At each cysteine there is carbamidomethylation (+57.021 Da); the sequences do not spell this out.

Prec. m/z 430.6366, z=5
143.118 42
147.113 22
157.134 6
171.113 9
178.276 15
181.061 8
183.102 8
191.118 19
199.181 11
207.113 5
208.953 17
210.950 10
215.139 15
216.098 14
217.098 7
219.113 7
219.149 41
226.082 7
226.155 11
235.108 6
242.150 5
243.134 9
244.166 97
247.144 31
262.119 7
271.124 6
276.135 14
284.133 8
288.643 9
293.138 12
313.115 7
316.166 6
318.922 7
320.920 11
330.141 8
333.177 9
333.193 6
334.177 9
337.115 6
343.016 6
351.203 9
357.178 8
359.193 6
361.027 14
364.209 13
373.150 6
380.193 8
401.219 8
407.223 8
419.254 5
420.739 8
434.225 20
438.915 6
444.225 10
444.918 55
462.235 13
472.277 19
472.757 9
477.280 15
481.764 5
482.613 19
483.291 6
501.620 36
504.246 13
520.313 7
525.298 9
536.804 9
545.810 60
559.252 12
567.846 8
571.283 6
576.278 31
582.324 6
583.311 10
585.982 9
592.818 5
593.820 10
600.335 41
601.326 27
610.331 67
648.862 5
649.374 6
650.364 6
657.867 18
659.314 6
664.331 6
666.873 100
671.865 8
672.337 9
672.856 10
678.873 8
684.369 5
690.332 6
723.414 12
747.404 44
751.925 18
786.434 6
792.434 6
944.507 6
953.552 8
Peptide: VFSQNAGLLEHLRIHTGEK (prob. 99%)
PTMs: none
Molecular formula: C95H153N29O28
Theoretical neutral mass: 2148.1440 Da
Precursor mass error: +1.2 ppm
Explained intensity: 56%
Bonds covered: 16 of 18
Stretches of unproven order: V1-F2, G17-E18
Peak labels: 666.873 (y11++) | 610.331 (y10++) | 545.810 (y9++) | 444.918 (y11+++) | 143.118 (internal-GL-CO) | 219.149 (a2+) | 501.620 (y13+++) | 247.144 (b2+) | 576.278 (b5+) | 601.326 (y10-H2O++) | 147.113 (y1+) | 434.225 (y4+) | 482.613 (y12+++) | 751.925 (y13++) | 657.867 (y11-H2O++) | 477.280 (y8++) | 215.139 (internal-LE-CO) | 216.098 (internal-SQ) | 364.209 (y9+++) | 462.235 (b4+) | 559.252 (b5-NH3+) | 723.414 (y12++) | 444.225 (b4-H2O+) | 334.177 (b3+) | 536.804 (y9-H2O++) | 333.177 (y3+) | 171.113 (internal-GL) | 525.298 (y14+++) | 243.134 (internal-LE) | 407.223 (y10+++) | 330.141 (internal-SQN) | 953.552 (y8+) | 420.739 (y7++) | 380.193 (internal-LEH) | 217.098 (internal-FS-H2O) | 316.166 (b3-H2O+) | 571.283 (y5+) | 235.108 (internal-FS) | 207.113 (internal-FS-CO) | 684.369 (y6+) | 242.150 (internal-AGL)

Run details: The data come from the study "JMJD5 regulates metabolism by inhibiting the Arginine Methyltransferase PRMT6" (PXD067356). The study covers Homo sapiens and Mus musculus. Recorded for this sample: genotype: JMJD5 catalytically dead mutant. Proteolytic enzyme: trypsin. Instrument: Orbitrap Fusion Lumos (fragmentation by HCD).